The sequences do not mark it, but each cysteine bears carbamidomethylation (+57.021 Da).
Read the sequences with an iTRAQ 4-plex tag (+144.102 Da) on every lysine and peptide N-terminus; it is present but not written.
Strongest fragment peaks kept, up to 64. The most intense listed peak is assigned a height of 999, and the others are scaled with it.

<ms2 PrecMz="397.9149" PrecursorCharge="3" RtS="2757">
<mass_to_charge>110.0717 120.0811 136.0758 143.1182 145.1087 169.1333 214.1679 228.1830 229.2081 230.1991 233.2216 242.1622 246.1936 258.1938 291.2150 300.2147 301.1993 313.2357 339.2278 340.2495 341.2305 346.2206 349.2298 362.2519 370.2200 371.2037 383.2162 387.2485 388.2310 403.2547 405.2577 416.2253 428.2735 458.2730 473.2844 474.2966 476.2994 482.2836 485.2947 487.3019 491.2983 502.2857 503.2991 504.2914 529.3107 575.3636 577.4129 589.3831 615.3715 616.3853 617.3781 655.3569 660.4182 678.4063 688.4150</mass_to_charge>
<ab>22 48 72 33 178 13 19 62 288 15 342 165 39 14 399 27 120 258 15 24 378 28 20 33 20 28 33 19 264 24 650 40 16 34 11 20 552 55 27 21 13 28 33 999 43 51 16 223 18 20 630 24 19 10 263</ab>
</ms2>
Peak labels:
- 291.2150: y1
- 405.2577: y2
- 575.3636: y4
- 242.1622: b1
- 341.2305: b2
- 504.2914: b3
- 617.3781: b4
- 688.4150: b5
- 387.2485: y2-H2O
- 388.2310: y2-NH3
- 487.3019: y3-NH3
- 214.1679: a1
- 313.2357: a2
- 476.2994: a3
- 589.3831: a4
- 660.4182: a5
- 136.0758: immonium Y
- 145.1087: whole tag
First choice: PVYLAVNK [99%]
Mods: only the fixed ones | Calculated monoisotopic mass: 1190.7267 Da | Precursor error: -3.2 ppm | Bonds covered: 7 of 7 | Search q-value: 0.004 | Source protein: GTPase Der (der, O87407)

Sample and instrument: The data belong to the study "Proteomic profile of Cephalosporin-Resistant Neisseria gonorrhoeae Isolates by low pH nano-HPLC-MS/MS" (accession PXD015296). In terms of species, the sample is from Neisseria gonorrhoeae. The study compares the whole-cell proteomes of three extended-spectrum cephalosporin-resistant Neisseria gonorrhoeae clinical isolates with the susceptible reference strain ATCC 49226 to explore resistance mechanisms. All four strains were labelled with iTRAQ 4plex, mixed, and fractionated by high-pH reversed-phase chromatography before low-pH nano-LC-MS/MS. Experimental condition: material: cells; medium: GC agar; time: 20 h growth; extract: whole-cell lysate, tryptic peptides; itraq channels: reference strain ATCC 49226 (114) and three cephalosporin-resistant clinical isolates (115, 116, 117). Protease used: trypsin. Instrument of acquisition: Q Exactive.